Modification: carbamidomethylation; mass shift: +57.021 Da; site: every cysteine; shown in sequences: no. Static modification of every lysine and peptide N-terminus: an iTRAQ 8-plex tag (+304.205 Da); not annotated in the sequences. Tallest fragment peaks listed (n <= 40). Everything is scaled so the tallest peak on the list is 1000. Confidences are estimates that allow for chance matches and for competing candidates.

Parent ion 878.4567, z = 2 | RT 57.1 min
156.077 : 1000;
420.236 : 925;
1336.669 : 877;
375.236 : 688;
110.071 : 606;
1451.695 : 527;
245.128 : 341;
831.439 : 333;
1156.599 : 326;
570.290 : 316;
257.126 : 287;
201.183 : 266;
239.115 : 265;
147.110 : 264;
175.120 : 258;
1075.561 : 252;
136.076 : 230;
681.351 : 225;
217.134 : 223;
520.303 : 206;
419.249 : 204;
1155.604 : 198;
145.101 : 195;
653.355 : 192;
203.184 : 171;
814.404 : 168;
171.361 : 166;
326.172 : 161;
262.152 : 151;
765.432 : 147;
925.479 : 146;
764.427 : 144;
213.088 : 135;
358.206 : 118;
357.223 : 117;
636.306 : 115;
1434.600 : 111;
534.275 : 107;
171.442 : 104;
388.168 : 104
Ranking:
#1 N(deam)GGFPFPFPDISR [confident, 99%]
PTMs: deamidation on N1; Elemental formula: C76[13C]7H118N19[15N]O22; Intensity explained: 48%; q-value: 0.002; Neutral mass: 1754.899 Da; Stretches of unproven order: G2-F4, P5-F6, P7-D10
Ions assigned:
ion	m/z
y1+	175.120
internal PD	213.088
y2-NH3+	245.128
y2+	262.152
internal PDI	326.172
y3-H2O+	357.223
y3-NH3+	358.206
y3+	375.236
b1+	420.236
y5-NH3+	570.290
a4+	653.355
b4+	681.351
y7-NH3+	814.404
y7+	831.439
b6+	925.479
y9+	1075.561
y12+	1336.669

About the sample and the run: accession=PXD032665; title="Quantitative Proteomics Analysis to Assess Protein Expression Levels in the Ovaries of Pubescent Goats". Taxon: Capra hircus. Sample details: strain: Anhui white goat; material: ovary; itraq mix: prepubertal and pubertal ovaries. The proteins were cleaved with trypsin. Mass spectrometer: Q Exactive HF.